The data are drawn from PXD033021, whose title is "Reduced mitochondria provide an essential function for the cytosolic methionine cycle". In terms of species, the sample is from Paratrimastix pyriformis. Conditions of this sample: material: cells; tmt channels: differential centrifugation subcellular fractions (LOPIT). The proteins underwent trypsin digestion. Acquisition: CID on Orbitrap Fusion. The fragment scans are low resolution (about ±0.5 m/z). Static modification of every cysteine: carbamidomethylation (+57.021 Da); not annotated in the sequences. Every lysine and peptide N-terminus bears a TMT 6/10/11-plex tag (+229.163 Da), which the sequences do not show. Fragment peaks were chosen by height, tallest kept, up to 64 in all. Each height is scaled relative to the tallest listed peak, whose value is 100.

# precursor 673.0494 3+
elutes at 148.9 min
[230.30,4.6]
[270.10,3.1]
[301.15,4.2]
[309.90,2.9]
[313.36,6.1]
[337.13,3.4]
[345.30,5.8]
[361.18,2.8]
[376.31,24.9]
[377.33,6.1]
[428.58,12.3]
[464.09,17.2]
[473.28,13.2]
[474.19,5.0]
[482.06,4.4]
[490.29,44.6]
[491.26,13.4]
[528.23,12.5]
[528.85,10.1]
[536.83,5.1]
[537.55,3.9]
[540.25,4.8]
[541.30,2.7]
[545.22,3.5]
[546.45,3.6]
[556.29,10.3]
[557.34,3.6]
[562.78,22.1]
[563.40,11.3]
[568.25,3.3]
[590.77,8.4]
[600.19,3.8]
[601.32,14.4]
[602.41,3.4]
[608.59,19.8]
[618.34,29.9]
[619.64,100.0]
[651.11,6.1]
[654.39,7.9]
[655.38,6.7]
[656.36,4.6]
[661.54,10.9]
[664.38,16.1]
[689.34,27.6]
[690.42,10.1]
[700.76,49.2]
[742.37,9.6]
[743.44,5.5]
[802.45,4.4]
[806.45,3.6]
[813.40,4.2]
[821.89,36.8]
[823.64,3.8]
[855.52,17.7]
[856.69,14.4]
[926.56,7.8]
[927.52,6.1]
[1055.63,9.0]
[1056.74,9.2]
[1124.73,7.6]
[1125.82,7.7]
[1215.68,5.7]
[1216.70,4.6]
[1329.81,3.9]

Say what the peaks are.
376.31 [y1 +K]; 490.29 [y2 +N]; 618.34 [y3 +Q]; 689.34 [y4 +A]; 345.30 [y4²⁺]; 802.45 [y5 +I]; 546.45 [y7²⁺ +EC]; 556.29 [b3 +NIV]; 742.37 [b4 +W]; 855.52 [b5 +I]; 926.56 [b6 +A]; 464.09 [b6²⁺]; 1055.63 [b7 +E]; 528.23 [b7²⁺]; 1215.68 [b8 +C]; 608.59 [b8²⁺]; 700.76 [b10²⁺ +IA]; 821.89 [b12²⁺ +QN]; 601.32 [y3-NH3]; 377.33 [y1 iso1]; 491.26 [y2 iso1]; 557.34 [b3 iso1]; 602.41 [y3-NH3 iso1]; 690.42 [y4 iso1]; 743.44 [b4 iso1]; 1216.70 [b8 iso1]

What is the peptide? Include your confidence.
NIVWIAECIAQNK - 99%